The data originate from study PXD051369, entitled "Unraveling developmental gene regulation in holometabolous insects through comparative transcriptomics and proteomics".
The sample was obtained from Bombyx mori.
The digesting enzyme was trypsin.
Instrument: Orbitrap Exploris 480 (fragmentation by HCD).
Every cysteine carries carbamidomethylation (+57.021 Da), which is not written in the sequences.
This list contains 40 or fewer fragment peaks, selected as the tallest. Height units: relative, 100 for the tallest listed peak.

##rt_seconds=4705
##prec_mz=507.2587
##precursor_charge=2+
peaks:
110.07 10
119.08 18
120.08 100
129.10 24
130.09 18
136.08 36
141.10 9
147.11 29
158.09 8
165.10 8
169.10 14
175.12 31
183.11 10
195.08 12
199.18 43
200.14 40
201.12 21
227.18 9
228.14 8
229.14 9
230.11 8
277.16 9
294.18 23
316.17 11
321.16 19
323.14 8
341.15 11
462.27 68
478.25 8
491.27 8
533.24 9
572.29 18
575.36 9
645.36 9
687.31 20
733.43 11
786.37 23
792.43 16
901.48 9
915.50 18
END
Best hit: NLVDFSYR
Estimated confidence: very strong, 99%
Also possible: none
Modifications: none; Elemental formula: C46H68N12O14; Monoisotopic mass: 1012.4978 Da; Precursor mass error: +5.0 ppm; Intensity explained: 36%; Bond coverage: 4 of 7; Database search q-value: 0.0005; Protein match: 30K protein 24 (101735775, H9B457); Location: 65-72; Species: Bombyx mori
Fragment ions:
imm. F 120.08
imm. Y 136.08
y1-NH3 158.09
y1 175.12
a2 200.14
b2 228.14
y2-NH3 321.16
y4 572.29
y5 687.31